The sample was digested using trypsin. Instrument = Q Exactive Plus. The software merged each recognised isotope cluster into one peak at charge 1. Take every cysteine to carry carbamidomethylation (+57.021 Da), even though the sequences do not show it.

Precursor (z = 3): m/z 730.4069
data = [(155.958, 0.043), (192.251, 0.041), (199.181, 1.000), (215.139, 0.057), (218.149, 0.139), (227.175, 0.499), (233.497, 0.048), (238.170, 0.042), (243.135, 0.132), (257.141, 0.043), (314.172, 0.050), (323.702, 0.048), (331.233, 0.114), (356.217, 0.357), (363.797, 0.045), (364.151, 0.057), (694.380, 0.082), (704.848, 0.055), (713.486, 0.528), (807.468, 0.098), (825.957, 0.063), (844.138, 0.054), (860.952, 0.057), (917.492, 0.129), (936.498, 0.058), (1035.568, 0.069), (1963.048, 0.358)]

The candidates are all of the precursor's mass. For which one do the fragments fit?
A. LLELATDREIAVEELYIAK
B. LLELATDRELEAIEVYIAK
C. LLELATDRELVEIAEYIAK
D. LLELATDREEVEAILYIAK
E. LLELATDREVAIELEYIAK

C.

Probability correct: 99%
Peaks accounted for:
199.181,a2
215.139,int. LE-CO
218.149,y2
227.175,b2
243.135,int. LE
314.172,int. ELA
331.233,y3
356.217,b3
364.151,int. AEY
694.380,y6
807.468,y7
860.952,y15²⁺
917.492,y16²⁺
936.498,y8
1035.568,y9
1963.048,y17